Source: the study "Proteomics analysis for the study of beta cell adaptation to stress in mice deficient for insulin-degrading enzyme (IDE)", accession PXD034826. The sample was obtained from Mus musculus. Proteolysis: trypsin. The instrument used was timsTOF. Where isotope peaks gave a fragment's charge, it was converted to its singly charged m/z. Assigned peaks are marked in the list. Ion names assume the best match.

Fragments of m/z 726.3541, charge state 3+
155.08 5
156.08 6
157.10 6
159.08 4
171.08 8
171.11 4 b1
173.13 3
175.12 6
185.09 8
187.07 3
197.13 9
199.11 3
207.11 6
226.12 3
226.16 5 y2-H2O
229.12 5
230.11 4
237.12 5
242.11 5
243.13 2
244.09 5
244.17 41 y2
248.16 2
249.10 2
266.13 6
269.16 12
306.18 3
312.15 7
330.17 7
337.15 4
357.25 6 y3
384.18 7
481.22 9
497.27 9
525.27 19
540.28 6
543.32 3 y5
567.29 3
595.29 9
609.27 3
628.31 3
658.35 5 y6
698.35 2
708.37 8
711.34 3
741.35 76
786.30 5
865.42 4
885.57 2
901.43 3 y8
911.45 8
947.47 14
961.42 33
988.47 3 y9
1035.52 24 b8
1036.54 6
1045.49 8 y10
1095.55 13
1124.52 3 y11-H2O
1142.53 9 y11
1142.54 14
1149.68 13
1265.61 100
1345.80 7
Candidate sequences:
1. (cam)-IKQHLENDPGSNEDADIPK: 70%
2. IKQH(cam)LENDPGSNEDADIPK: 5%
Neutral mass: 2176.040 Da